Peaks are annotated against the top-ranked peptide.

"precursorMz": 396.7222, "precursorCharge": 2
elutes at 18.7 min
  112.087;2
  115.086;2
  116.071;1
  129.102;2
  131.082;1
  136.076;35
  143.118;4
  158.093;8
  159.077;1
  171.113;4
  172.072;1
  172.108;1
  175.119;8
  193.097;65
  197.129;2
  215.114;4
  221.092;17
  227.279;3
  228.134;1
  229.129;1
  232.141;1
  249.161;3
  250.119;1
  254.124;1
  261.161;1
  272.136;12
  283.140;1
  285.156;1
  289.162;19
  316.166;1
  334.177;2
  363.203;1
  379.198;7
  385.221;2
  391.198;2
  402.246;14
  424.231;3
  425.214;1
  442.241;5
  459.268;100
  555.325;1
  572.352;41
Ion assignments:
y1+ +R: 175.119
y2+ +G: 232.141
y3+ +G: 289.162
y4+ +I: 402.246
y5+ +G: 459.268
y6+ +I: 572.352
b2+ +GY: 221.092
b3+ +I: 334.177
b4+ +G: 391.198
y1-NH3+: 158.093
y2-NH3+: 215.114
y3-NH3+: 272.136
y4-NH3+: 385.221
y5-NH3+: 442.241
y6-NH3+: 555.325
b3-H2O+: 316.166
a2+: 193.097
a4+: 363.203
int IG-CO: 143.118
int IG: 171.113
int GIG: 228.134
int GIGG: 285.156
R-NH3 immonium: 112.087
Y immonium: 136.076
Possible peptides:
1. GYIGIGGR | 99%
Mods: none
Calculated mass: 791.4290 Da
Error: +1.1 ppm
Intensity explained: 91%
Measured neutral mass: 791.430 Da

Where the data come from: The protease here was trypsin. Fragmentation type: HCD.